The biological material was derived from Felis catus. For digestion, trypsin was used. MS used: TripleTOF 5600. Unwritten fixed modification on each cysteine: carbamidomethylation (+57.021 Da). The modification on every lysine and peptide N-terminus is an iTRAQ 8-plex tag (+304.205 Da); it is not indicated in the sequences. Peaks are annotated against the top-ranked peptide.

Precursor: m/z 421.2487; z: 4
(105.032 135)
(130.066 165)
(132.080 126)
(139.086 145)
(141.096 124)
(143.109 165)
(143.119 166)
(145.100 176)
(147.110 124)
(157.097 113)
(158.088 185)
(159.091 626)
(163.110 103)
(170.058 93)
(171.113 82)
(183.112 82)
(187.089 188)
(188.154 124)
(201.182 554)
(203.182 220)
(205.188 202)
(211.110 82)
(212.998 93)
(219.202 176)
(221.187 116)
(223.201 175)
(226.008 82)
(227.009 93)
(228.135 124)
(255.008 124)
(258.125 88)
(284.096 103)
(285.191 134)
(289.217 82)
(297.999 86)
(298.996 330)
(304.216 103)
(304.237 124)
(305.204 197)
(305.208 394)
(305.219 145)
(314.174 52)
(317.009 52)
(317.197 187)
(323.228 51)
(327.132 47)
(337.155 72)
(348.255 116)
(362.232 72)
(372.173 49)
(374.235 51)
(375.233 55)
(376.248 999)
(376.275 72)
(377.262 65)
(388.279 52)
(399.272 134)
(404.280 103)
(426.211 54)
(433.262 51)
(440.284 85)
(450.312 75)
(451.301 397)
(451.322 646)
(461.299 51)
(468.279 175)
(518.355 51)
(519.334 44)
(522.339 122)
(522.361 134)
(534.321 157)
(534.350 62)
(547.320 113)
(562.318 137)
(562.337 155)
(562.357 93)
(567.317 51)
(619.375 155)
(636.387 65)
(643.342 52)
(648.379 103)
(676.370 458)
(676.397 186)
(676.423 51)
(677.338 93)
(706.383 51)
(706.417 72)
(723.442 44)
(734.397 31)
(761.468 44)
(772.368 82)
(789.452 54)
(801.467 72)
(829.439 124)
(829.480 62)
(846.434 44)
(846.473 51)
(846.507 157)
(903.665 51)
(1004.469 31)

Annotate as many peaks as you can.
451.322 is y(1) +K | 522.361 is y(2) +A | 636.387 is y(3) +N | 723.442 is y(4) +S | 376.248 is b(1) +A | 562.337 is b(2) +W | 676.370 is b(3) +N | 789.452 is b(4) +L | 846.473 is b(5) +G | 619.375 is y(3)-17 | 706.417 is y(4)-17 | 829.439 is b(5)-17 | 348.255 is a(1) | 648.379 is a(3) | 159.091 is immonium W

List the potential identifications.
AWNLGLSNAK
Match confidence: near certain, 99%
Next best: none close